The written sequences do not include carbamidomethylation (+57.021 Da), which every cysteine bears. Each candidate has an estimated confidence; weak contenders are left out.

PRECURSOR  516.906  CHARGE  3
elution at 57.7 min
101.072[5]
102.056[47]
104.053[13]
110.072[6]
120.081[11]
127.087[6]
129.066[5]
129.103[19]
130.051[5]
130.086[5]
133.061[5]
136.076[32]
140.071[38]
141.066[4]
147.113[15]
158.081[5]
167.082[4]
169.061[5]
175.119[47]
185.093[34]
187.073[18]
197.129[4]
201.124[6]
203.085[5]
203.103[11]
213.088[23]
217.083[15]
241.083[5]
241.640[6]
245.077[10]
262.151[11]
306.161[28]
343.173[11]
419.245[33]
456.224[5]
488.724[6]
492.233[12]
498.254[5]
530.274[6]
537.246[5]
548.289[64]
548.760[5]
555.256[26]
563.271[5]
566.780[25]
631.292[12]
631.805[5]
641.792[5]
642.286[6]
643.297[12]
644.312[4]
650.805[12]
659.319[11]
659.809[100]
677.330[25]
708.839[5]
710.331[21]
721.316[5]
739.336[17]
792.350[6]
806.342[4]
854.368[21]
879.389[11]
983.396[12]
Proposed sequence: ETGERPSN(deam)EEIMR
Estimated confidence: very high
Other contenders: none
Formula: C61H101N19O26S
Backbone bonds with an ion: 11 of 12
From protein: Mitochondrial proton/calcium exchanger protein (LETM1, O95202)
Protein positions: 295-307
Protein's organism: Homo sapiens
Observed mass: 1547.696 Da
Order taken from the database: S7-N8
Interpreted peaks: 102.056 [a1+], 104.053 [immonium M], 167.082 [internal-PS-H2O], 169.061 [internal-GE-H2O], 175.119 [y1+], 185.093 [internal-PS], 187.073 [internal-GE], 203.103 [a2+], 213.088 [b2-H2O+], 217.083 [internal-N(deam)E-CO], 245.077 [internal-N(deam)E], 306.161 [y2+], 343.173 [internal-GER], 419.245 [y3+], 456.224 [internal-RPSN(deam)], 488.724 [y8++], 530.274 [y4-H2O+], 548.289 [y4+], 555.256 [b5-H2O+], 566.780 [y9++], 631.292 [y10++], 650.805 [y11-H2O++], 659.319 [y5-H2O+], 659.809 [y11++], 677.330 [y5+], 710.331 [y12++], 739.336 [b7-H2O+], 854.368 [b8-H2O+], 879.389 [y7+]

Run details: The sample material stems from Homo sapiens. Peptides were generated by digestion with trypsin. Fragmentation by HCD.